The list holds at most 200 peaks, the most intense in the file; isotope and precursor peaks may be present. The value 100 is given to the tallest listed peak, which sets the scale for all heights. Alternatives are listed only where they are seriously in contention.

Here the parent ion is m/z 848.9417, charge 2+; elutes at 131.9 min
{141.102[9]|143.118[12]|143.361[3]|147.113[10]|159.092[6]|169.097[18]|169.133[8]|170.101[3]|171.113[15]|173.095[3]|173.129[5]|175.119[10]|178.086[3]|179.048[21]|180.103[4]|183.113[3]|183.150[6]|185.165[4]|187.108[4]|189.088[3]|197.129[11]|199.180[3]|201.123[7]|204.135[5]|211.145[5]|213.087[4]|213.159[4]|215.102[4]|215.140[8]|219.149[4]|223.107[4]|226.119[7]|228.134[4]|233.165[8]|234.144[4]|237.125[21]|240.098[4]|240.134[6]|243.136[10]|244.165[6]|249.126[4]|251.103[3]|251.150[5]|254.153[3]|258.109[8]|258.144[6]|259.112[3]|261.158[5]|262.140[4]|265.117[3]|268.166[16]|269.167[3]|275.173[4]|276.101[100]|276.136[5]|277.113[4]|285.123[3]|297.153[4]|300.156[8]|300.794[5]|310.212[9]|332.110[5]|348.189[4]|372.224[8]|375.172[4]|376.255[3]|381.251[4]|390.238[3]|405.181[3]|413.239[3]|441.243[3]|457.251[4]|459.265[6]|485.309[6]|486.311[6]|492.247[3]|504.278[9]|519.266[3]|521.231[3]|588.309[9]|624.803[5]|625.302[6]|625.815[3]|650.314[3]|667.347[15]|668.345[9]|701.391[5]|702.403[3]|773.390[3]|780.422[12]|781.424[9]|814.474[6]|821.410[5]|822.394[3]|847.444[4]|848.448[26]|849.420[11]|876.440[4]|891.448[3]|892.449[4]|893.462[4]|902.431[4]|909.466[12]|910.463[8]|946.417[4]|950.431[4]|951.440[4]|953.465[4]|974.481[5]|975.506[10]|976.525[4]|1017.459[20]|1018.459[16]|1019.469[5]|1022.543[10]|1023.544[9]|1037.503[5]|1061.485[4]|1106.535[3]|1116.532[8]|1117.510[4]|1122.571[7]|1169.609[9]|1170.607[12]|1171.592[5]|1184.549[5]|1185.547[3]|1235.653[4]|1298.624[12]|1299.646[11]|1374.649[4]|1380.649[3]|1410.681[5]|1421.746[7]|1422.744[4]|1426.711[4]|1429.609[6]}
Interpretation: GLYGIKEDVFLSVPC(cam), probability 0.90
Formula: C78H121N17O23S
Mass error: +8.6 ppm
Matched intensity: 24%
Cleavages seen: 9 of 14
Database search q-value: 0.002
Order not shown by the fragments: G1-L2, Y3-I5, K6-D8
Fragment matches: 143.12: a2, 171.11: b2, 179.05: y1, 276.10: y2, 348.19: internal FLS, 375.17: y3, 504.28: b5, 821.41: y7, 848.45: a8, 876.44: b8, 975.51: b9, 1122.57: b10, 1235.65: b11, 1421.75: b13, 1422.74: b13 M+1

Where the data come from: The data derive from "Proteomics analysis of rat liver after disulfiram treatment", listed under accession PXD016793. The sample derives from Rattus norvegicus. The sample: strain: Sprague-Dawley; material: liver; treatment: none (standard diet alone); dose: 0 mg/kg body weight; medium: standard diet; time: 12 weeks. Protease used: trypsin. Instrument: Q Exactive, HCD.